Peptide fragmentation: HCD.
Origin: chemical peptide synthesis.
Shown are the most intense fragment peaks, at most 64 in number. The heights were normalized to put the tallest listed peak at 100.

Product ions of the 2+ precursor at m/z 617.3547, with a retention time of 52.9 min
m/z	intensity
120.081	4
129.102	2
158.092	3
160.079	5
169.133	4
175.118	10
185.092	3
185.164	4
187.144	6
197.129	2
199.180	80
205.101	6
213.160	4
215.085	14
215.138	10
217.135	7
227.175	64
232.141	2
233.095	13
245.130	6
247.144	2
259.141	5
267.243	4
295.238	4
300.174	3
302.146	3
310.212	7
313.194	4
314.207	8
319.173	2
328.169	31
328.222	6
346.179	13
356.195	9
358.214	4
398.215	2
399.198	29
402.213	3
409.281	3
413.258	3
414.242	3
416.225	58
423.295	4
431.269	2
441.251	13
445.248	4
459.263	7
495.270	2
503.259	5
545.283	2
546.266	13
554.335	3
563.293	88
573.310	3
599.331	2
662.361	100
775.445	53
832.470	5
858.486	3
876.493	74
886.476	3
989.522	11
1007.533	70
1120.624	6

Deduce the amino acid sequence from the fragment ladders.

The precursor ion at m/z 617.3547 carries charge 2+, so its neutral mass is 1232.695 Da.

Reading the y ions from the C-terminus, with water plus a proton (19.018) as the start:
y1 175.118: +156.100 = R
y2 232.141: +57.023 = G
y3 319.173: +87.032 = S
y4 416.225: +97.052 = P
y5 563.293: +147.068 = F
y6 662.361: +99.068 = V
y7 775.445: +113.084 = L/I
y8 876.493: +101.048 = T
y9 1007.533: +131.040 = M
y10 1120.624: +113.091 = L/I
From the last y ion to the whole peptide (MH+): 113.08 = L/I

Reading from the N-terminal end, the b series starts at a proton (1.007):
b2 227.175: +226.168 = perhaps L/I + L/I
b3 358.214: +131.039 = M
b4 459.263: +101.049 = T

LLMTLVFPSGR is the matched peptide, and its calculated mass is 1232.695 Da. The mass differences alone cannot distinguish L from I.

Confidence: almost certain
Assigned peaks: {"immonium F": 120.081, "y(1)-NH3": 158.092, "y(1)": 175.118, "int PS": 185.092, "int LV-CO": 185.164, "int TL-CO": 187.144, "int TL-H2O": 197.129, "a(2)": 199.180, "int MT-CO": 205.101, "int LV": 213.160, "int MT-H2O": 215.085, "int TL": 215.138, "int LM-CO": 217.135, "b(2)": 227.175, "y(2)": 232.141, "int MT": 233.095, "int LM": 245.130, "int VF": 247.144, "y(3)-NH3": 302.146, "int TLV": 314.207, "y(3)": 319.173, "int LMT-H2O": 328.169, "int LMT": 346.179, "b(3)": 358.214, "y(4)-H2O": 398.215, "y(4)-NH3": 399.198, "y(4)": 416.225, "a(4)": 431.269, "b(4)-H2O": 441.251, "int MTLV": 445.248, "b(4)": 459.263, "y(9)-H2O++": 495.270, "y(5)-H2O": 545.283, "y(5)-NH3": 546.266, "b(5)-H2O": 554.335, "y(5)": 563.293, "y(6)": 662.361, "y(7)": 775.445, "y(8)-H2O": 858.486, "y(8)": 876.493, "y(9)-H2O": 989.522, "y(9)": 1007.533, "y(10)": 1120.624}